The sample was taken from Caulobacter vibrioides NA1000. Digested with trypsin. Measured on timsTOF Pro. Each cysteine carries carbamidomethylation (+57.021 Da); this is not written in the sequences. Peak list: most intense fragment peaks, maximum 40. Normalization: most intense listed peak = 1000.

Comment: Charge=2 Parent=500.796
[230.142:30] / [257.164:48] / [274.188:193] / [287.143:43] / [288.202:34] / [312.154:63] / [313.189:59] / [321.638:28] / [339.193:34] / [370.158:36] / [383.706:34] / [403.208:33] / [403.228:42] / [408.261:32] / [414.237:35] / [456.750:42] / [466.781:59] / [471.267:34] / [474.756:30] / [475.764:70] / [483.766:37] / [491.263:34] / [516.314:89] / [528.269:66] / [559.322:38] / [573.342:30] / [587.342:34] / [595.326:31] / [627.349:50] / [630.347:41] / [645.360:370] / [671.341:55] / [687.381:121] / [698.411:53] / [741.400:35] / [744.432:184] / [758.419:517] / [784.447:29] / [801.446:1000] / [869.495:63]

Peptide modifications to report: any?
None.

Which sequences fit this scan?
#1 AKGVELEVR - almost certain

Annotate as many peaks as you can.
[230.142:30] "unknown" / [257.164:48] "b3" / [274.188:193] "y2" / [287.143:43] "unknown" / [288.202:34] "unknown" / [312.154:63] "unknown" / [313.189:59] "unknown" / [321.638:28] "unknown" / [339.193:34] "unknown" / [370.158:36] "unknown" / [383.706:34] "unknown" / [403.208:33] "unknown" / [403.228:42] "y3" / [408.261:32] "unknown" / [414.237:35] "KGVE internal" / [456.750:42] "unknown" / [466.781:59] "unknown" / [471.267:34] "unknown" / [474.756:30] "unknown" / [475.764:70] "unknown" / [483.766:37] "unknown" / [491.263:34] "unknown" / [516.314:89] "y4" / [528.269:66] "unknown" / [559.322:38] "unknown" / [573.342:30] "unknown" / [587.342:34] "unknown" / [595.326:31] "unknown" / [627.349:50] "y5-H2O" / [630.347:41] "unknown" / [645.360:370] "y5" / [671.341:55] "unknown" / [687.381:121] "unknown" / [698.411:53] "unknown" / [741.400:35] "unknown" / [744.432:184] "y6" / [758.419:517] "unknown" / [784.447:29] "unknown" / [801.446:1000] "y7" / [869.495:63] "unknown"

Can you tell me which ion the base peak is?
m/z 801.446 = y7; the last 7 residues (GVELEVR), charge 1+.

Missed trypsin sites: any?
Uncut after K2; total 1.

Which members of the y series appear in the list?
y2, y3, y4, y5, y6 and y7.

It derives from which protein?
TonB dependent receptor (CCNA_02743, A0A0H3C9W4), residues 624 to 632.